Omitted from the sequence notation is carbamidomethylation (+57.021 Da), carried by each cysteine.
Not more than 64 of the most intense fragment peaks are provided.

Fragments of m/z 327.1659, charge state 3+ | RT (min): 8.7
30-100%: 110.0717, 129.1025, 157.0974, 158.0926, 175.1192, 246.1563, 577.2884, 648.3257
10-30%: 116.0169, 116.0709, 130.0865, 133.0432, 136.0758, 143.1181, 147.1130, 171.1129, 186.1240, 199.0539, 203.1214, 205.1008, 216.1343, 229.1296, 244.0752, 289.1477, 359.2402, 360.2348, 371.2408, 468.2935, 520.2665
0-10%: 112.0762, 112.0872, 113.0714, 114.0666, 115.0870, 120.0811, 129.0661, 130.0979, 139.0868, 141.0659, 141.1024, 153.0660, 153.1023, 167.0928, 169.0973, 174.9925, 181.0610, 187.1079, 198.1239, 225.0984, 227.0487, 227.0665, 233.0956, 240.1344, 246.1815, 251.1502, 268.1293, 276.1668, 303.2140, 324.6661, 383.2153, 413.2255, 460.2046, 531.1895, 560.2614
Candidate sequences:
- TMVAGCGKR: secure, 99%
PTMs: only the fixed ones; Formula: C38H70N14O12S2; Monoisotopic mass: 978.4739 Da; Mass error: +2.0 ppm; Matched intensity: 35%; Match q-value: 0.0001; From protein: CD151 antigen (Cd151, O35566); Position in protein: 187-195; Protein's organism: Mus musculus
Peak annotations:
m/z 112.0872: R-17 immonium
m/z 133.0432: C(cam) immonium
m/z 158.0926: y1-17
m/z 175.1192: y1
m/z 205.1008: a2
m/z 233.0956: b2
m/z 289.1477: y5^2+
m/z 303.2140: y2
m/z 324.6661: y6^2+
m/z 360.2348: y3
m/z 520.2665: y4
m/z 560.2614: y5-17
m/z 577.2884: y5
m/z 648.3257: y6

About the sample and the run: The sample analysed here came from Mus musculus. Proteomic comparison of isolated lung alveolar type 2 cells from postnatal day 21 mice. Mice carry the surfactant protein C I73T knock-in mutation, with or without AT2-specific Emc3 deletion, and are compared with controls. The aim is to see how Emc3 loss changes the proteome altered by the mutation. The sample: strain: C57BL/6J; material: isolated lung alveolar type 2 cells; genotype: wild type (WT/CreERT). The digest was prepared with trypsin. Mass spectrometer Q Exactive HF, fragmentation HCD.